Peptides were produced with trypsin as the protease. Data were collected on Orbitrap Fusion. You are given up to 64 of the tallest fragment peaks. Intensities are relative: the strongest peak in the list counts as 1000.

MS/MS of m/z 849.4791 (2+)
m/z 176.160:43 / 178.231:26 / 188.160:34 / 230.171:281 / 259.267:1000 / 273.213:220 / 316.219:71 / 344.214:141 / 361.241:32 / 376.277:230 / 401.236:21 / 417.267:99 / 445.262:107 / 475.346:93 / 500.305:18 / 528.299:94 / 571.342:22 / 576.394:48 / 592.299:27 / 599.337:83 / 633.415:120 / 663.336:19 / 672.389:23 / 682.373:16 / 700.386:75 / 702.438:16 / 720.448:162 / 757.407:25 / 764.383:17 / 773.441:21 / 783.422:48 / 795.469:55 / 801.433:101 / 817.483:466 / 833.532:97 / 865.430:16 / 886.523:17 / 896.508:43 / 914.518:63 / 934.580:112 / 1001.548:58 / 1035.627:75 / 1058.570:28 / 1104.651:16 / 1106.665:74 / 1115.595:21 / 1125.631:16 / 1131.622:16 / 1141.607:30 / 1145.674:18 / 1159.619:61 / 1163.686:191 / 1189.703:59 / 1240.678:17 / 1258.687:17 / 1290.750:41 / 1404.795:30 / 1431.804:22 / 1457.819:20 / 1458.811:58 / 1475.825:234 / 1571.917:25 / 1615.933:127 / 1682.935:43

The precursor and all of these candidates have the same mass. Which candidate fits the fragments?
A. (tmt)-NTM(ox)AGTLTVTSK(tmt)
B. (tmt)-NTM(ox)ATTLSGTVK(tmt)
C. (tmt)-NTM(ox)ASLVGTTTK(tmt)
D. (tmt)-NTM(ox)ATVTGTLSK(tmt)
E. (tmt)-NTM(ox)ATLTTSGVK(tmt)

Candidate B: (tmt)-NTM(ox)ATTLSGTVK(tmt). Match counts for b and y ions: 7 for A, 16 for B, 7 for C, 10 for D and 11 for E.

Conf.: confident
Peaks accounted for:
817.48  parent-CH4SO++
230.17  intact tag
376.28  y1
720.45  y5
344.21  b1
633.42  y4
934.58  y7
445.26  b2
801.43  b6-CH4SO
417.27  y6++
833.53  y6
528.30  b3-CH4SO
475.35  y2
599.34  b4-CH4SO
700.39  b5-CH4SO
1035.63  y8
1106.67  y9
316.22  a1
914.52  b7-CH4SO
1159.62  b10-CH4SO
1189.70  y10-CH4SO
1001.55  b8-CH4SO
576.39  y3
1290.75  y11-CH4SO
1058.57  b9-CH4SO
592.30  b3
663.34  b4
1258.69  b11-CH4SO
764.38  b5
865.43  b6
702.44  y5-H2O